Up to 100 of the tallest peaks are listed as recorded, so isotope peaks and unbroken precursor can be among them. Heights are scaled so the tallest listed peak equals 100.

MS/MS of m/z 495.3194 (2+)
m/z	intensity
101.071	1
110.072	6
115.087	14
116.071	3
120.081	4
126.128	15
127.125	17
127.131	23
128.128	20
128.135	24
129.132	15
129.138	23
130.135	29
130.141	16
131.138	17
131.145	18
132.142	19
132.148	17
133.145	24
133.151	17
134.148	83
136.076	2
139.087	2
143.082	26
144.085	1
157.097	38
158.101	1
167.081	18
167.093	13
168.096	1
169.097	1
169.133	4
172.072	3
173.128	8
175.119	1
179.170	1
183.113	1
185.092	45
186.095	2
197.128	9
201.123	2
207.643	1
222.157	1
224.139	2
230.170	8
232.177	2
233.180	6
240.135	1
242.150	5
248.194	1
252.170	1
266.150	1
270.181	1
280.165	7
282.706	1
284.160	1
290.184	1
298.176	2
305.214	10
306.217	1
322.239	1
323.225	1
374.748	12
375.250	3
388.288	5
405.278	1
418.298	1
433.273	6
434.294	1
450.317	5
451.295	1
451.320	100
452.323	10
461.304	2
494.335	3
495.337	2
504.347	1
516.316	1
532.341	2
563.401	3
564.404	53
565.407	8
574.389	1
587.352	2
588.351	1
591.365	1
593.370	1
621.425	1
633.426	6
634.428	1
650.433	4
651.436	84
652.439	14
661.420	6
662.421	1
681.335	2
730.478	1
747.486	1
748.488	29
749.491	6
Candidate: AAVPSIK(tmtpro) (95%)
Formula: C39[13C]7H81N9[15N]2O12
Explained intensity: 88%
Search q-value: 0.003
Taxon: Homo sapiens
Observed mass: 988.624 Da
Fragment ions: y_1 451.320; y_3 651.436; tag reporter 134.148; y_2 564.404; int PS 185.092; int PS-CO 157.097; y_4 748.488; tag reporter 130.135; b_2 143.082; tag reporter 133.145; tag reporter 128.135; tag reporter 129.138; tag reporter 127.131; tag reporter 128.128; tag reporter 132.142; tag reporter 131.145; int PS-H2O 167.081; tag reporter 132.148; tag reporter 127.125; tag reporter 131.138; tag reporter 133.151; tag reporter 130.141; tag reporter 126.128; tag reporter 129.132; y_3 isotope 652.439; a_2 115.087; y_4++ 374.748; whole tag 305.214; y_1 isotope 452.323; int VP 197.128; y_2 isotope 565.407; int SI-CO 173.128; int PSI-H2O 280.165; y_4 isotope 749.491; y_3-H2O 633.426; b_3 242.150; int VP-CO 169.133; y_4++ isotope 375.250; int PS isotope 186.095; int SI 201.123; int PSI 298.176; b_3-H2O 224.139; y_4-H2O 730.478; int PS-CO isotope 158.101; y_3-H2O isotope 634.428; int SI-H2O 183.113; int VPS 284.160; b_2 isotope 144.085; y_1-NH3 434.294; int VPS-H2O 266.150; whole tag isotope 306.217

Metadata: Sample source (organism): Homo sapiens. Sample conditions: strain: PC3; fraction: 7. Digestion protease: trypsin. How were the spectra acquired? On Q Exactive, using HCD.